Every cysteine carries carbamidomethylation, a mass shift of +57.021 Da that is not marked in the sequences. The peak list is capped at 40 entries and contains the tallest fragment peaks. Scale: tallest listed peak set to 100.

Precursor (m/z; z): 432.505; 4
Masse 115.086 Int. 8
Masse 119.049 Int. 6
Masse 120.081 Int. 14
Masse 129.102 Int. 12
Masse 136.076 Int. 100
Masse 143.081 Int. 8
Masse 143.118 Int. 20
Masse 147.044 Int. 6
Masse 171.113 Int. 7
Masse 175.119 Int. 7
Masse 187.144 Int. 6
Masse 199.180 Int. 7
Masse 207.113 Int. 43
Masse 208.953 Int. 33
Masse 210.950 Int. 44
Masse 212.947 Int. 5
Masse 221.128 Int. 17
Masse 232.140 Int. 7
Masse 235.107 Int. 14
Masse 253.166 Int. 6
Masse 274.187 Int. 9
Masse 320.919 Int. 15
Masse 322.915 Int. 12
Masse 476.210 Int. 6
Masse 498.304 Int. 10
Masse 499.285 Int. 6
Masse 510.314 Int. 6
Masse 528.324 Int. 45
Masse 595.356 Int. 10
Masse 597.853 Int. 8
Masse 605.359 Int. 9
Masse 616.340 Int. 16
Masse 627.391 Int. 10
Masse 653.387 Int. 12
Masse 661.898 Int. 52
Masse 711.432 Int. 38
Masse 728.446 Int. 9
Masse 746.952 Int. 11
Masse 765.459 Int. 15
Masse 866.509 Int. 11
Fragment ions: y4 (528.324) | y5 +V (627.391) | y6 +T (728.446) | y10++ (605.359) | y11++ +L (661.898) | y12++ +V (711.432) | y13++ +A (746.952) | y13+++ (498.304) | b2 +YA (235.107) | y1-H2O (129.102) | y4-H2O (510.314) | y11-NH3++ (653.387) | a2 (207.113) | int AA-CO (115.086) | int AA (143.081) | int AV-CO (143.118) | int AV (171.113) | immonium Y (136.076)
Possible identities:
  YAAVLRPLDTVQRPK, probability 0.99
Elemental formula: C78H131N23O21 | Theoretical neutral mass: 1725.9890 Da | Bond coverage: 7 of 14 | Organism: Homo sapiens | Observed mass: 1725.991 Da | Residues whose order the peaks leave open: Y1-A2, R6-D9, Q12-K15

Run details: The biological material was derived from Homo sapiens. Protein cleavage by trypsin. How were the ions fragmented? By HCD.